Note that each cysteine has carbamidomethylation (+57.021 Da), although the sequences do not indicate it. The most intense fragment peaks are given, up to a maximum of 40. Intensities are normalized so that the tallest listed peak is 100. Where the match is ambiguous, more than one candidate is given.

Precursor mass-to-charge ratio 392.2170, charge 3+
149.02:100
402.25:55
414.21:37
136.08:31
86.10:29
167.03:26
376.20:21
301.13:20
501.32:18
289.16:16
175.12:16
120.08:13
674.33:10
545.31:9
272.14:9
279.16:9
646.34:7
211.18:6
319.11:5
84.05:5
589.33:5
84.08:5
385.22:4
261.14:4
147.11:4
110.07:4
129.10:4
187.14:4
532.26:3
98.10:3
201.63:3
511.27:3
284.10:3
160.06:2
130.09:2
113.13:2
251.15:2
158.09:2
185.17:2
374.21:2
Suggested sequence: YHLPYVLNR
Match confidence: high
Modifications: none | Elemental formula: C56H83N15O13 | Calculated monoisotopic mass: 1173.6295 Da | Share of listed intensity explained: 53% | Neutral mass: 1173.629 Da | Order not shown by the fragments: Y1-H2
Peak assignments: 175.12 is y1; 289.16 is y2; 402.25 is y3; 201.63 is y3^2; 501.32 is y4; 301.13 is b2; 414.21 is b3; 511.27 is b4; 674.33 is b5; 158.09 is y1-NH3; 272.14 is y2-NH3; 385.22 is y3-NH3; 646.34 is a5; 251.15 is int(HL); 374.21 is int(LPY); 86.10 is L/I immonium; 110.07 is H immonium; 136.08 is Y immonium

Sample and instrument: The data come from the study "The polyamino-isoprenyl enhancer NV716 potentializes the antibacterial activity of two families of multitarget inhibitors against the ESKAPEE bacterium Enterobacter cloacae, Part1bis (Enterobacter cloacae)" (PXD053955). Sample origin: Enterobacter cloacae. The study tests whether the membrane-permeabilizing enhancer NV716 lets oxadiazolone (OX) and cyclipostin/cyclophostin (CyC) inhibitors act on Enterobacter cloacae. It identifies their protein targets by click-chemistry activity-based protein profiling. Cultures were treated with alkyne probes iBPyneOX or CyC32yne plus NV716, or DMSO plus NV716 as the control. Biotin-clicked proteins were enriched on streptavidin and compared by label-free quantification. Experimental condition: strain: ATCC 23355; material: cell lysate; extract: streptavidin enrichment of click-labelled proteins. The enzyme used for digestion was trypsin. MS used: Q Exactive Plus. These are deconvoluted peaks, so an ion of higher charge, the precursor included, can appear at its 1+ m/z.